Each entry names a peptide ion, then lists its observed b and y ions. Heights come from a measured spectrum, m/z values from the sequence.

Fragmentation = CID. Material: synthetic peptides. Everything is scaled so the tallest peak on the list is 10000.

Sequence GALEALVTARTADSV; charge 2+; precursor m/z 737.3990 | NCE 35
'242.150' '100' b3, '320.145' '1400' y3, '371.193' '300' b4
'391.182' '300' y4, '442.230' '1000' b5, '492.230' '2800' y5
'542.311' '600' b11 2+, '555.314' '3601' b6, '577.830' '1100' b12 2+
'616.828' '700' y12 2+, '635.344' '2400' b13 2+, '648.331' '5601' y6
'654.382' '6602' b7, '673.370' '300' y13 2+, '678.859' '10000' b14 2+
'719.368' '6001' y7, '755.430' '3401' b8, '820.416' '8999' y8
'826.467' '2800' b9, '919.484' '5098' y9, '982.568' '7500' b10
'1032.568' '1500' y10, '1083.616' '2500' b11, '1103.605' '700' y11
'1154.653' '8398' b12, '1232.648' '200' y12, '1269.680' '3401' b13

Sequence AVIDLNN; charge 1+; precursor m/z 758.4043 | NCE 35
'247.104' '500' y2, '284.197' '600' b3, '360.188' '1000' y3
'399.224' '6099' b4, '475.215' '3201' y4, '512.308' '10000' b5
'588.299' '2700' y5, '626.351' '9399' b6, '687.367' '400' y6

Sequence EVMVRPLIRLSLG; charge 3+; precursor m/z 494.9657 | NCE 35
'189.123' '1099' y2, '229.118' '220' b2, '360.159' '220' b3
'389.239' '549' y4, '413.236' '1318' b7 2+, '434.784' '1648' y8 2+
'459.227' '220' b4, '469.778' '220' b8 2+, '512.835' '10000' y9 2+
'545.341' '659' y5, '547.829' '220' b9 2+, '562.369' '2747' y10 2+
'604.371' '110' b10 2+, '615.328' '330' b5, '627.889' '4944' y11 2+
'647.887' '439' b11 2+, '658.425' '879' y6, '704.429' '220' b12 2+
'868.561' '439' y8

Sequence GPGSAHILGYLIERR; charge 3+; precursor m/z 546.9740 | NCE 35
'166.114' '300' y2 2+, '175.119' '100' y1, '299.135' '100' b4
'331.220' '200' y2, '343.719' '100' y5 2+, '370.172' '200' b5
'453.761' '200' y7 2+, '460.263' '200' y3, '477.246' '400' b10 2+
'507.231' '200' b6, '510.303' '900' y8 2+, '533.788' '200' b11 2+
'566.846' '1100' y9 2+, '573.347' '100' y4, '620.315' '200' b7
'635.375' '3601' y10 2+, '670.893' '3101' y11 2+, '686.431' '100' y5
'714.410' '2700' y12 2+, '733.399' '600' b8, '742.920' '10000' y13 2+
'953.484' '100' b10, '1308.695' '300' b13

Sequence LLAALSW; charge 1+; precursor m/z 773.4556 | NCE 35
'227.175' '200' b2, '292.129' '900' y2, '298.213' '1000' b3
'369.250' '5601' b4, '405.213' '1100' y3, '476.250' '1100' y4
'482.334' '10000' b5, '547.287' '1700' y5, '569.366' '8301' b6
'660.372' '100' y6

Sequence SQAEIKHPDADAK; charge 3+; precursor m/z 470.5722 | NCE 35
'147.113' '100' y1, '216.098' '1000' b2, '218.150' '2300' y2
'287.135' '200' b3, '308.650' '1100' y6 2+, '377.180' '300' y7 2+
'397.711' '300' b7 2+, '404.214' '200' y4, '416.178' '200' b4
'441.227' '300' y8 2+, '446.238' '100' b8 2+, '497.769' '1000' y9 2+
'503.751' '200' b9 2+, '562.291' '700' y10 2+, '596.783' '10000' b11 2+
'597.809' '4700' y11 2+, '616.294' '600' y6, '632.302' '300' b12 2+
'753.353' '300' y7

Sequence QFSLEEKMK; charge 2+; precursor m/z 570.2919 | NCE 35
'389.212' '3333' y6 2+, '406.248' '3333' y3, '497.239' '3333' b8 2+
'506.263' '6665' y8 2+, '535.291' '10000' y4, '664.333' '3333' y5
'777.417' '3333' y6, '864.450' '10000' y7, '993.471' '6665' b8
'1011.518' '3333' y8

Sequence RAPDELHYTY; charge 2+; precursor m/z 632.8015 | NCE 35
'182.081' '200' y1, '283.129' '800' y2, '341.680' '100' b6 2+
'410.209' '8799' b7 2+, '440.225' '2000' b4, '446.192' '700' y3
'491.741' '8398' b8 2+, '519.232' '800' y8 2+, '542.265' '10000' b9 2+
'569.268' '1801' b5, '583.251' '1000' y4, '682.352' '3799' b6
'696.335' '700' y5, '819.411' '4600' b7, '825.378' '600' y6
'982.474' '1000' b8, '1037.457' '200' y8, '1083.522' '400' b9

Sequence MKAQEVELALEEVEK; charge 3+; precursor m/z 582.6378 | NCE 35
'260.143' '500' b2, '276.155' '700' y2, '294.644' '100' b5 2+
'331.180' '400' b3, '344.178' '300' b6 2+, '373.700' '1700' y6 2+
'375.224' '700' y3, '408.700' '2200' b7 2+, '459.238' '300' b4
'465.242' '5698' b8 2+, '500.760' '8799' b9 2+, '504.266' '1700' y4
'530.282' '700' y9 2+, '557.302' '6899' b10 2+, '588.281' '100' b5
'621.824' '2600' b11 2+, '633.309' '6899' y5, '644.338' '200' y11 2+
'686.345' '2200' b12 2+, '687.349' '800' b6, '708.367' '300' y12 2+
'735.879' '2600' b13 2+, '743.885' '1200' y13 2+, '746.393' '10000' y6
'800.400' '6602' b14 2+, '807.933' '1100' y14 2+, '816.392' '1801' b7
'817.430' '4800' y7, '929.476' '1200' b8, '930.514' '1500' y8
'1000.513' '1200' b9, '1059.557' '400' y9

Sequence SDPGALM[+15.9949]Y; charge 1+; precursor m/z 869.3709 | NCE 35
'329.117' '200' y2, '442.201' '500' y3, '513.238' '100' y4
'541.262' '1400' b6, '667.312' '10000' y6, '688.297' '3000' b7